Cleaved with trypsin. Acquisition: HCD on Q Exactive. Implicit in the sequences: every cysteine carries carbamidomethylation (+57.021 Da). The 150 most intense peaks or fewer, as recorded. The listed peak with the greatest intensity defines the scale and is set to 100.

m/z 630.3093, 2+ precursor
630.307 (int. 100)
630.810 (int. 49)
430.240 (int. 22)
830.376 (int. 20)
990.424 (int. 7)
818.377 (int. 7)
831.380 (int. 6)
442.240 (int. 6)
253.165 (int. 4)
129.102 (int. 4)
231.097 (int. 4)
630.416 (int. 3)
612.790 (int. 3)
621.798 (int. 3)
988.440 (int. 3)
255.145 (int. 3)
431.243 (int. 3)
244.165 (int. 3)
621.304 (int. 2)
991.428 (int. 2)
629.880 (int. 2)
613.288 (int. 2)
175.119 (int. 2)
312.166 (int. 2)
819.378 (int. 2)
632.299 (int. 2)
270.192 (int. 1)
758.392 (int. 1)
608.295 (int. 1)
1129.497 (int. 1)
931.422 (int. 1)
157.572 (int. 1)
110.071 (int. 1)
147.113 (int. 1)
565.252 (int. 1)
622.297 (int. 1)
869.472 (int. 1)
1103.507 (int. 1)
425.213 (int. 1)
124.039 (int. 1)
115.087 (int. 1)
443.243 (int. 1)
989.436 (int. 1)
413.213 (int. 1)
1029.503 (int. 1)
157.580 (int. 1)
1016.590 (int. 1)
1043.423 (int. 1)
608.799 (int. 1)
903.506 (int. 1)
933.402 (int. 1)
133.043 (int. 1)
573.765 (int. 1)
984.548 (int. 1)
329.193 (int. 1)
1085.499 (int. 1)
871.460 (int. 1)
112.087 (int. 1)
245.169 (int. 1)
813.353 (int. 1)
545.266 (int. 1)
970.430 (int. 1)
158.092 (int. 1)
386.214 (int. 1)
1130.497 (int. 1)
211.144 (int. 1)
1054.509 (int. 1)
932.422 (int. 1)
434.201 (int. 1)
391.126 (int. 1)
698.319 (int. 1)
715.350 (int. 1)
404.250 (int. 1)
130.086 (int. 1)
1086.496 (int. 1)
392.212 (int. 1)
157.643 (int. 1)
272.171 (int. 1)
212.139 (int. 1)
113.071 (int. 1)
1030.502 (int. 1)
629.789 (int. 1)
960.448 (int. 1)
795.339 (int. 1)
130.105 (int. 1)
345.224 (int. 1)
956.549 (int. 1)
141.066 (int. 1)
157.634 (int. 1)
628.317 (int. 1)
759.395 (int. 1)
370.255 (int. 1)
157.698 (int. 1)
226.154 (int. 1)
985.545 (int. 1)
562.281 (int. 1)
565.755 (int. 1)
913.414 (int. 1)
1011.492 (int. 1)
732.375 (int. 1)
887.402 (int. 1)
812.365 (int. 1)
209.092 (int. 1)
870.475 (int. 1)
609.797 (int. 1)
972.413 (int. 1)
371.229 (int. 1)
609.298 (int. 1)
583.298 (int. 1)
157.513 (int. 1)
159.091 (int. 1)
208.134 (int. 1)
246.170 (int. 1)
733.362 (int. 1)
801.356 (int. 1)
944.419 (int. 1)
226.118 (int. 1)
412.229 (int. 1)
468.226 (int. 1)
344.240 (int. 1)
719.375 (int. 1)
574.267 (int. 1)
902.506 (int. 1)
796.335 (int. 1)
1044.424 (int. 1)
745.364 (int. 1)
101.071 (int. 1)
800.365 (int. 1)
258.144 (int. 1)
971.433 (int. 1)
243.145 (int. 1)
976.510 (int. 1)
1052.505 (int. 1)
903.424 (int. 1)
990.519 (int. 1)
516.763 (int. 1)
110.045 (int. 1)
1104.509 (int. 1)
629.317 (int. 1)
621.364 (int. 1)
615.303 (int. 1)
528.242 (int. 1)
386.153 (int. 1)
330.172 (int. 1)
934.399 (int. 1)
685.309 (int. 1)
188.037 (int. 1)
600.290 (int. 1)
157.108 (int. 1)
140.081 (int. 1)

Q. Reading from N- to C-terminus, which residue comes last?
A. R (arginine).

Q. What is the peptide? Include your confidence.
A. LRGDWSDTGPR
Est. probability: 99%

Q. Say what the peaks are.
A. 630.307 prec++, 630.810 prec++ 13C, 430.240 y4, 830.376 b7, 990.424 y9, 818.377 y7, 831.380 b7 13C, 442.240 b4, 253.165 b2-NH3, 621.798 prec-NH3++, 988.440 b9, 255.145 y2-NH3, 431.243 y4 13C, 621.304 prec-H2O++, 991.428 y9 13C, 175.119 y1, 312.166 y3-NH3, 819.378 y7 13C, 632.299 y6, 270.192 b2, 1129.497 y10-NH3, 931.422 b8, 565.252 y10-NH3++, 622.297 prec-NH3++ 13C, 425.213 b4-NH3, 443.243 b4 13C, 989.436 b9 13C, 413.213 y4-NH3, 933.402 y8, 573.765 y10++, 329.193 y3, 1085.499 b10, 112.087 Imm-R-NH3, 813.353 b7-NH3, 545.266 y5, 970.430 b9-H2O, 158.092 y1-NH3, 1130.497 y10-NH3 13C, 932.422 b8 13C, 698.319 b6-NH3, 715.350 b6, 1086.496 b10 13C, 272.171 y2, 960.448 a9, 628.317 b5, 565.755 y10-NH3++ 13C, 913.414 b8-H2O, 812.365 b7-H2O, 972.413 y9-H2O, 159.091 Imm-W, 801.356 y7-NH3, 412.229 y4-H2O, 574.267 y10++ 13C, 800.365 y7-H2O, 971.433 b9-H2O 13C, 903.424 a8, 629.317 b5 13C, 528.242 y5-NH3, 934.399 y8 13C, 157.108 y1-H2O